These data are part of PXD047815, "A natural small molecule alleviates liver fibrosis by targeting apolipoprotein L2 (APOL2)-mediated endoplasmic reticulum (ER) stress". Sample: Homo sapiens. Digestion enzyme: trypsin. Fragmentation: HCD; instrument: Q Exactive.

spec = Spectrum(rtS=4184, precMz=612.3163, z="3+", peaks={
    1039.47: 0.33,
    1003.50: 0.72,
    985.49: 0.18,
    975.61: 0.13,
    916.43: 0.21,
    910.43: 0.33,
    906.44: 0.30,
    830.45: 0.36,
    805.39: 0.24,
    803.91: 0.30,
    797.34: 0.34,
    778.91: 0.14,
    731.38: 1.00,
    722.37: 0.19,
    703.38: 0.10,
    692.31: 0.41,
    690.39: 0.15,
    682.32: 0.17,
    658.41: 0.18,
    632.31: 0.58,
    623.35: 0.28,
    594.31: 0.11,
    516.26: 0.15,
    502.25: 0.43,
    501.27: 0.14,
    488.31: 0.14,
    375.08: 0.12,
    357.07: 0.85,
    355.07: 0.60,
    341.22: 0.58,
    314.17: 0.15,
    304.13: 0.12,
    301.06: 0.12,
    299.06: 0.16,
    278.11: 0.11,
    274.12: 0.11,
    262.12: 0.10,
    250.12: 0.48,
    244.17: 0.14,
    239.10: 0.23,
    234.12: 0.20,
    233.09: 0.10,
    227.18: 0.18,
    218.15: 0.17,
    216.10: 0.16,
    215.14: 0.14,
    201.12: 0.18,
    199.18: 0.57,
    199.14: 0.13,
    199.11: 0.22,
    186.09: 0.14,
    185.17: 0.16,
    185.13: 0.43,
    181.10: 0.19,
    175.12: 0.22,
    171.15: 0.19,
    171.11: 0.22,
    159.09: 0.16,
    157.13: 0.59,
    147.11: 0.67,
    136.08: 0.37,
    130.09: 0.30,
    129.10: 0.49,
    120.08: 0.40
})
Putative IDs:
* DYLSWYQQKPGQPPK: fair
What each peak is:
- y1, 147.11
- y2, 244.17
- y3, 341.22
- y3²⁺, 171.11
- y6, 623.35
- y12²⁺, 722.37
- y13²⁺, 778.91
- y1-H2O, 129.10
- y1-NH3, 130.09
- Y immonium, 136.08
- W immonium, 159.09